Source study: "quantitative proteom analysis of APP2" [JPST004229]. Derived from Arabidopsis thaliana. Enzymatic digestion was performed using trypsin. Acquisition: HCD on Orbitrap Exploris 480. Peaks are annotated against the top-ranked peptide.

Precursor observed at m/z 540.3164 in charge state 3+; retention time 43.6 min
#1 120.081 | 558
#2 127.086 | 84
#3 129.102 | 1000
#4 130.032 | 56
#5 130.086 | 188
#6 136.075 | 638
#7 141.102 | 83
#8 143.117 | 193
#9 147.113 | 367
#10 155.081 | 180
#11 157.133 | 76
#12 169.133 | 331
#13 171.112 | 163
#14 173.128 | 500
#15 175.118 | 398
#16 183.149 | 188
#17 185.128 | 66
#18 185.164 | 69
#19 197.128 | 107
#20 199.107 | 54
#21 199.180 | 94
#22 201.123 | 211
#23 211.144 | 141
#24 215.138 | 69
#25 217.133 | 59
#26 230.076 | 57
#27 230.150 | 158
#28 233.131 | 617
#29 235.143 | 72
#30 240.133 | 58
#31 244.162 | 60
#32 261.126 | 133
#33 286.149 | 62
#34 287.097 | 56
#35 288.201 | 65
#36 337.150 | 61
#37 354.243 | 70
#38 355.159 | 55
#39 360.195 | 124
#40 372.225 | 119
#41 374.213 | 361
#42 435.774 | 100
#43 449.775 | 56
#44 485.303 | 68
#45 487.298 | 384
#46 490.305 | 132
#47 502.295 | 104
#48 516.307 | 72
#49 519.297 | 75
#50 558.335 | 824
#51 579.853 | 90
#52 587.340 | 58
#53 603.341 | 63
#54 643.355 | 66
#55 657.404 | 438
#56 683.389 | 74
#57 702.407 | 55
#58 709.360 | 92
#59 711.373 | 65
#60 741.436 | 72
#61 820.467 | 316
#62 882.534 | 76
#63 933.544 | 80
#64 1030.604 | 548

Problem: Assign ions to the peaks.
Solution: y1 (175.118) | y3 (374.213) | y4 (487.298) | y5 (558.335) | y6 (657.404) | y7 (820.467) | y8 (933.544) | y9 (1030.604) | y10(2+) (579.853) | b2 (261.126) | b3 (360.195) | y2-17 (286.149) | b2-64 (197.128) | a2 (233.131) | internal VA-28 (143.117) | internal AL-28 (157.133) | internal VA (171.112) | internal VT-28 (173.128) | internal PL-28 (183.149) | internal AL (185.128) | internal VT (201.123) | internal PL (211.144) | internal TK (230.150) | imm Y (136.075)

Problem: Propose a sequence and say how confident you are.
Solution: {"M(ox)IVTKPLYVALAQR": "99%"}

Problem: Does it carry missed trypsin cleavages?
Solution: No missed sites.

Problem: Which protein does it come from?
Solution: Polyadenylate-binding protein 8 (PAB8, Q9FXA2), residues 391 to 404 (shared; other genes: 3).

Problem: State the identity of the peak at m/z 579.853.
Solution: Ion y10(2+) is the peak at m/z 579.853: the last 10 residues (KPLYVALAQR), charge 2+.